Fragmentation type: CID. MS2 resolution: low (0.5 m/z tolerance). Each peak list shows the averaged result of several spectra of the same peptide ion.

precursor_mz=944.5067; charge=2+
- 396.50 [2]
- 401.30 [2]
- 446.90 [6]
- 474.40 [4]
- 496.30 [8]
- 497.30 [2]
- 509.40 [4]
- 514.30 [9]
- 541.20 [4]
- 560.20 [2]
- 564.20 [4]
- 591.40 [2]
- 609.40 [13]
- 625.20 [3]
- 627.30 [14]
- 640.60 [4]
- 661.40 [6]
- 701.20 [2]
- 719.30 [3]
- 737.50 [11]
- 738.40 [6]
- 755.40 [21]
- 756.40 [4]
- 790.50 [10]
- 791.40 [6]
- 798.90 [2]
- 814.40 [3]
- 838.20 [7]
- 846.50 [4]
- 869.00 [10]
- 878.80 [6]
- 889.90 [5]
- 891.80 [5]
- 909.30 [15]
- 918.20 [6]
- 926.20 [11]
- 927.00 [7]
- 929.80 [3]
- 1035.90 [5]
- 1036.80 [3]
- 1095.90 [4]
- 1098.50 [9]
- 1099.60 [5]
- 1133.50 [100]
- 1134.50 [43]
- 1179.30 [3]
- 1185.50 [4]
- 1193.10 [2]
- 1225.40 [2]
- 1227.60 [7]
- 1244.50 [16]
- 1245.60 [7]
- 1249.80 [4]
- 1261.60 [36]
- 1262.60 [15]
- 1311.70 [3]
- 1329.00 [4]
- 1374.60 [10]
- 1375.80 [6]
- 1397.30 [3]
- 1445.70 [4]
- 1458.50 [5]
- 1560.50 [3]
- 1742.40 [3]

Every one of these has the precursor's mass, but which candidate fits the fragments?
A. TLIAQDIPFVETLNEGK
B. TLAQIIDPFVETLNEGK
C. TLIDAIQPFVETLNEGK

Chosen: C (TLIDAIQPFVETLNEGK). b and y ions with a match: 13 for A, 15 for B and 18 for C.

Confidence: 99%
Fragment ions: 496.30 b5-H2O, 497.30 b5-H2O+i, 514.30 b5, 560.20 y5, 609.40 b6-H2O, 627.30 b6, 661.40 y6, 737.50 b7-H2O, 755.40 b7, 756.40 b7+i, 790.50 y7, 791.40 y7+i, 1098.50 b10, 1099.60 b10+i, 1133.50 y10, 1134.50 y10+i, 1227.60 b11, 1244.50 y11-NH3, 1245.60 y11-NH3+i, 1261.60 y11, 1262.60 y11+i, 1311.70 b12-NH3, 1374.60 y12, 1445.70 y13